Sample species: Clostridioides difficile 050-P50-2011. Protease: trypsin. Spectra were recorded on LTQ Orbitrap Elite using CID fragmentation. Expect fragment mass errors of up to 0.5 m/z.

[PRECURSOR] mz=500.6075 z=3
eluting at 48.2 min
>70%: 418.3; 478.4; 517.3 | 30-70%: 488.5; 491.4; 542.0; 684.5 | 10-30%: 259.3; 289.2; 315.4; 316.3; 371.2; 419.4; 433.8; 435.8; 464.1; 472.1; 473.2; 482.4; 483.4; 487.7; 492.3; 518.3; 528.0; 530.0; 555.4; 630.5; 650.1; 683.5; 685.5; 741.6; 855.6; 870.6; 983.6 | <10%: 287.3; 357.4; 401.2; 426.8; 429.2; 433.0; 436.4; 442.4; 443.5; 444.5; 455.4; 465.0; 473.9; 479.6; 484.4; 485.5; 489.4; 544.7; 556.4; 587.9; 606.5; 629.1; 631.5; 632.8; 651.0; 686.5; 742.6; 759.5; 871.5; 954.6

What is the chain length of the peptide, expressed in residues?
Residues: 13.

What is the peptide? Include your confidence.
AKELLGEEIVENR
Estimated confidence: confident, 99%

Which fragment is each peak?
  259.3 y4 2+
  289.2 y2
  371.2 b7 2+ or y6-H2O 2+
  401.2 y3-NH3
  418.3 y3
  419.4 y3 M+1
  426.8 b8-H2O 2+
  435.8 b8 2+ or y7-H2O 2+
  442.4 b4
  473.2 y8 2+
  483.4 b9-H2O 2+
  517.3 y4
  518.3 y4 M+1
  530.0 y9 2+
  542.0 b10 2+
  555.4 b5
  556.4 b5 M+1
  606.5 b11 2+
  630.5 y5
  631.5 y5 M+1
  741.6 b7
  742.6 b7 M+1
  759.5 y6
  870.6 b8
  871.5 b8 M+1
  983.6 b9

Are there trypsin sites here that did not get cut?
No cut occurred after K2, so the count is 1.

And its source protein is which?
UPF0597 protein CD630_32320 (CD630_32320, Q17ZX7), residues 27 to 39.

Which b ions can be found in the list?
b4, b5, b7, b8, b9, b10 and b11.

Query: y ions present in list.
y2, y3, y4, y5, y6, y8 and y9.